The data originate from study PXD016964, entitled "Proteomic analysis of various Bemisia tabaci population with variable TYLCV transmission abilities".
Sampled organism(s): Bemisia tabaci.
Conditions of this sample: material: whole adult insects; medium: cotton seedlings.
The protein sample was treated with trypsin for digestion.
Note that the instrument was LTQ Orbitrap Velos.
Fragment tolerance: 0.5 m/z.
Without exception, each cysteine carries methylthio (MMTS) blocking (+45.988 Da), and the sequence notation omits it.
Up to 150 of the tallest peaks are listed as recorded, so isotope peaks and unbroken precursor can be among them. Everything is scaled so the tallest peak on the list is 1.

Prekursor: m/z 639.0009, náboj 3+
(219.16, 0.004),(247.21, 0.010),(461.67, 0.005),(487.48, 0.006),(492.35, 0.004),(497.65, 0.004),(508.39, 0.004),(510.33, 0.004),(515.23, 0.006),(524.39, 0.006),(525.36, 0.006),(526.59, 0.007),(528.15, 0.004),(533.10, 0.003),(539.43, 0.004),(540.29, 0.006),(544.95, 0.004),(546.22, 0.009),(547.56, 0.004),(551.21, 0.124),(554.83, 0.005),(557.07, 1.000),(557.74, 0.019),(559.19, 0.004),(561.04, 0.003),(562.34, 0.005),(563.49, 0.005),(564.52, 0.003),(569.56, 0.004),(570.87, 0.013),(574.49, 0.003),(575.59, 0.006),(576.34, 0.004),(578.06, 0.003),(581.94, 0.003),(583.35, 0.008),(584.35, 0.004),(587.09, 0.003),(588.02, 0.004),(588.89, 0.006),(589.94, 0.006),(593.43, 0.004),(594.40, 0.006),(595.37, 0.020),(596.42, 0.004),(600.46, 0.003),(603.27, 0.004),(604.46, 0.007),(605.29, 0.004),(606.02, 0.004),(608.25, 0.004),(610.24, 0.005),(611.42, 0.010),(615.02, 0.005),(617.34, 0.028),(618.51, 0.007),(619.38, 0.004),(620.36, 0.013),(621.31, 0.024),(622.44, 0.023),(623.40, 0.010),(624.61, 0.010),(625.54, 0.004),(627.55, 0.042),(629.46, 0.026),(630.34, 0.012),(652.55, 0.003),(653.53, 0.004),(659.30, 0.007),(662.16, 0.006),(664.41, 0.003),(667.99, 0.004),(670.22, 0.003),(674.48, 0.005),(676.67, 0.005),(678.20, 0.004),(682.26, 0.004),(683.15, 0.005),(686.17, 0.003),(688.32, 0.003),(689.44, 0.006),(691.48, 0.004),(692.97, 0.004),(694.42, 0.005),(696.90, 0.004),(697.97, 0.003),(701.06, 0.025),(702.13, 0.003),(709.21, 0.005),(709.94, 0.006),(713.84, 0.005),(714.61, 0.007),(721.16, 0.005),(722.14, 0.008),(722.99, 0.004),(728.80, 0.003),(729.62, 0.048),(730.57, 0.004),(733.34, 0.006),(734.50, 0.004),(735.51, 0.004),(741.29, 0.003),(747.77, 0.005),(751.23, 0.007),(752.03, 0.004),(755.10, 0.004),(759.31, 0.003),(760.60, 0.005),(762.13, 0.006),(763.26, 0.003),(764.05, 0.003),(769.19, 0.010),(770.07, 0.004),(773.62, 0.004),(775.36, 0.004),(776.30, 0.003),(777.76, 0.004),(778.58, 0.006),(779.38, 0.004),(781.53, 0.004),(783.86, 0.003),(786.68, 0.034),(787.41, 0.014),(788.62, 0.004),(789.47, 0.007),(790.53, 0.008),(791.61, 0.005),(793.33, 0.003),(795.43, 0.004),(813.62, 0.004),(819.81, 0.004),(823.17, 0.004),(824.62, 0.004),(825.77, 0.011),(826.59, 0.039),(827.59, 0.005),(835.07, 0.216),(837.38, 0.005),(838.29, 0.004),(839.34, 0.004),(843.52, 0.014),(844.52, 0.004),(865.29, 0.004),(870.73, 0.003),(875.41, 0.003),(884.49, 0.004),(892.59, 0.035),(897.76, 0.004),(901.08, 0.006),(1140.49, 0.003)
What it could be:
#1 MDPNGFLPVTLIASFHR (confidence 99%)
Modified residues: none | Elemental formula: C88H135N23O23S | Error: -0.7 ppm | Protein match: La-related protein 1 (BEMITA_LOCUS5467, A0A9P0CB05) | Location: 458-474 | Species: Bemisia tabaci | Precursor neutral mass: 1913.981 Da
Peak labels:
617.34: y5
627.55: y11²⁺
701.06: y12²⁺
729.62: y13²⁺
786.68: y14²⁺
835.07: y15²⁺
557.07: y15³⁺
892.59: y16²⁺
595.37: y16³⁺
551.21: y15-H2O³⁺
618.51: y5 iso1